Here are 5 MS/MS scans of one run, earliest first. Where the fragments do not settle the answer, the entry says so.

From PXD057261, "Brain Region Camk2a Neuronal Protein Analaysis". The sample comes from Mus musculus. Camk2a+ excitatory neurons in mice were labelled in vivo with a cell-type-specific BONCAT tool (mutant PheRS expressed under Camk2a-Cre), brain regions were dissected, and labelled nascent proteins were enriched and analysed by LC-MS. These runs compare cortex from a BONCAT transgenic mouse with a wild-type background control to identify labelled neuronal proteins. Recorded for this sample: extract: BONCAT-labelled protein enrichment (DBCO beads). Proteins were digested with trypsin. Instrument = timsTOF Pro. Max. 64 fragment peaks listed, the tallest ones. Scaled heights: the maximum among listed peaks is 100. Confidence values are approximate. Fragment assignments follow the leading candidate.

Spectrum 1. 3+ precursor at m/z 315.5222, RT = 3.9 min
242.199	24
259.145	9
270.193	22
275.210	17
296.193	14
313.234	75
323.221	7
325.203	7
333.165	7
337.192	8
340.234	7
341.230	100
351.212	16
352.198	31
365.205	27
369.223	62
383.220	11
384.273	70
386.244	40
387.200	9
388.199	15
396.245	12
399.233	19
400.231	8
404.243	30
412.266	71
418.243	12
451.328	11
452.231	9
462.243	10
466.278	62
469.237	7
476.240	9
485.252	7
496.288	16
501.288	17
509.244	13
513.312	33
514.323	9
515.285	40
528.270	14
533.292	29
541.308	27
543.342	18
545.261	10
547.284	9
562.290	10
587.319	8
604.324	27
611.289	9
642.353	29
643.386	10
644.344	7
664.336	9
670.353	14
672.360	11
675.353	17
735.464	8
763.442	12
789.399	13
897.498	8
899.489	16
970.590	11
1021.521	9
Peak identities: 242.20: a2, 270.19: b2, 275.21: y2, 313.23: a3, 323.22: b3-H2O, 341.23: b3, 384.27: a4, 386.24: y3-H2O, 404.24: y3, 412.27: b4, 513.31: a5, 515.29: y4-H2O, 533.29: y4, 541.31: b5, 604.32: y5, 642.35: a6, 670.35: b6
Plausible peptides:
1. RIAAEEKK | very strong
Bond coverage: 5 of 7
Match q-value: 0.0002

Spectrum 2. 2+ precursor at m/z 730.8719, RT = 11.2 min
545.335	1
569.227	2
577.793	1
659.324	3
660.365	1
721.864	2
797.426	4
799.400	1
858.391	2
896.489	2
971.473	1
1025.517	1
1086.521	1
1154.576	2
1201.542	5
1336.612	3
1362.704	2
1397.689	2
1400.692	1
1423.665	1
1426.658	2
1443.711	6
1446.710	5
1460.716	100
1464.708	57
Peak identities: 721.86: parent-H2O++, 858.39: b7, 971.47: b8, 1086.52: b9, 1201.54: b10, 1460.72: parent
Plausible peptides:
1. LQDRDTEIDDLK | strong
Bond coverage: 4 of 11
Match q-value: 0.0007

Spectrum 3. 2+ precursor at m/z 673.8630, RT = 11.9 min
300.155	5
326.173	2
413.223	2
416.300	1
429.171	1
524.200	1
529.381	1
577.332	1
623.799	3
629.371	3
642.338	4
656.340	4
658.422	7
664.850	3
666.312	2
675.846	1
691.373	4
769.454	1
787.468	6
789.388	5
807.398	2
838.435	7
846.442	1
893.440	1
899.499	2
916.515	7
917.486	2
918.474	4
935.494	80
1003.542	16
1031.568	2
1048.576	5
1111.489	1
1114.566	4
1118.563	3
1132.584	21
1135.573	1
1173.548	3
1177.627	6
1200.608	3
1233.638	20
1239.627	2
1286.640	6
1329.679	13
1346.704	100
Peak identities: 326.17: b3-H2O, 416.30: y3, 529.38: y4, 658.42: y5, 664.85: parent-H2O++, 769.45: y6-H2O, 787.47: y6, 916.52: y7, 1003.54: y8, 1114.57: y9-H2O, 1132.58: y9, 1200.61: b10, 1233.64: y10
Plausible peptides:
1. LTESEEELLRK | very strong
Bond coverage: 9 of 10
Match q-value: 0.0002

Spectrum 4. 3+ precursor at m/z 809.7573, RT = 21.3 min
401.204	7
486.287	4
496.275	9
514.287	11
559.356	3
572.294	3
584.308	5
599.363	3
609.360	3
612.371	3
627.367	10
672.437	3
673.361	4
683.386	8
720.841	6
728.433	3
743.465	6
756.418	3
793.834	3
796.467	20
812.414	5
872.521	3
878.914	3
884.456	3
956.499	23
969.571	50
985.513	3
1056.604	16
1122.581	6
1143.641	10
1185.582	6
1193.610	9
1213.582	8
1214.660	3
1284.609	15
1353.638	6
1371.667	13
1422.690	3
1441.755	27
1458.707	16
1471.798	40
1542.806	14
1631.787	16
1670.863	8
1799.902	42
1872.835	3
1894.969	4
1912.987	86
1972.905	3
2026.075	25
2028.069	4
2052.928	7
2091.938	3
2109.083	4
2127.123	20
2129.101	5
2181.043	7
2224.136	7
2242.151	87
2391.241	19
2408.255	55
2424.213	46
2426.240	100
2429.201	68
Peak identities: 559.36: y5, 584.31: b5, 672.44: y6, 683.39: b6, 720.84: b13-H2O++, 743.47: y7, 796.47: b7, 872.52: y8, 956.50: b8, 969.57: y9, 1056.60: y10, 1143.64: y11, 1185.58: a10, 1213.58: b10, 1214.66: y12, 1284.61: b11, 1353.64: b12-H2O, 1371.67: b12, 1458.71: b13, 1631.79: y15
Plausible peptides:
1. GLRQEVIC(+57.02)PC(+57.02)ASSPEALTVAIR | very strong
Bond coverage: 12 of 21
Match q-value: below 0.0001
Apparently also in the isolation window: ALDTLLEQTPKEDDEQQVIIK (3+), giving 401.20: b4, 514.29: b5, 627.37: b6, 756.42: b7, 985.51: b9, 1441.76: y12, 1542.81: y13, 1670.86: y14, 1799.90: y15, 1912.99: y16, 2026.08: y17, 2127.12: y18, 2242.15: y19

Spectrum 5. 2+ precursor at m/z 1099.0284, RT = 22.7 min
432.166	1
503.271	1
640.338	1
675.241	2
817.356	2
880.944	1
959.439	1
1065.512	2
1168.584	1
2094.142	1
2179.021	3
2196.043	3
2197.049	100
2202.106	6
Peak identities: 503.27: y4, 640.34: y5, 675.24: b6, 1168.58: y10, 2197.05: parent
Plausible peptides:
1. AC(+57.02)AEQDGILASAEQLHAAWR | weak